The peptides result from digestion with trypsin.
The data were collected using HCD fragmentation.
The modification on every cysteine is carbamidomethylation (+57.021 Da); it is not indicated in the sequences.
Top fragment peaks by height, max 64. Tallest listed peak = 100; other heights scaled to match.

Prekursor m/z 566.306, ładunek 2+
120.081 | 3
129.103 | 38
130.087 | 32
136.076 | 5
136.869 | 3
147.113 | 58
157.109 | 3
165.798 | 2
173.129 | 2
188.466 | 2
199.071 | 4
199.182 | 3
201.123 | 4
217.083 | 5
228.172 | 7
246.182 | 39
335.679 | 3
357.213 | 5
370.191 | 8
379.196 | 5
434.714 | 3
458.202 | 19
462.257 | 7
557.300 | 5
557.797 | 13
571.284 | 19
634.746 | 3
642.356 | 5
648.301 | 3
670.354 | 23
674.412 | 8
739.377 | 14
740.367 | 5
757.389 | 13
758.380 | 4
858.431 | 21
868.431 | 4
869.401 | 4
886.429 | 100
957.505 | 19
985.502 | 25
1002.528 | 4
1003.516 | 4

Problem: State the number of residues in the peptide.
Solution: Number of residues: 10.

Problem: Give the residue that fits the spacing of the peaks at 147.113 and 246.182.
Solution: The interval measures 99.069 and matches valine (V), residue mass 99.068.

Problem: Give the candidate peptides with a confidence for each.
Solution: RGEDIVSEVK
Assignment confidence: 0.99

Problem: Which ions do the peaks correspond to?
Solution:
886.429 → b8
147.113 → y1
246.182 → y2
129.103 → y1-18
130.087 → y1-17
985.502 → b9
670.354 → b6
858.431 → a8
458.202 → b4
571.284 → b5
957.505 → a9
739.377 → b7-18
557.797 → prec-17^2
757.389 → b7
370.191 → b7-18^2
674.412 → y6
462.257 → y4
228.172 → y2-18
357.213 → y3-18
379.196 → b7^2
557.300 → prec-18^2
642.356 → a6
217.083 → int SE
740.367 → b7-17
869.401 → b8-17
199.071 → int SE-18
335.679 → b6^2
434.714 → b8-18^2

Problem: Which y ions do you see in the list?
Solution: y1, y2, y4 and y6.

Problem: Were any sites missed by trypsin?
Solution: Missed cleavages: 1; C-terminal to R1.

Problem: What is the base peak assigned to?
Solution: Identity of m/z 886.429: b8 - the first 8 residues (RGEDIVSE), charge 1+.

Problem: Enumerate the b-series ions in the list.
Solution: b4, b5, b6, b7, b8 and b9.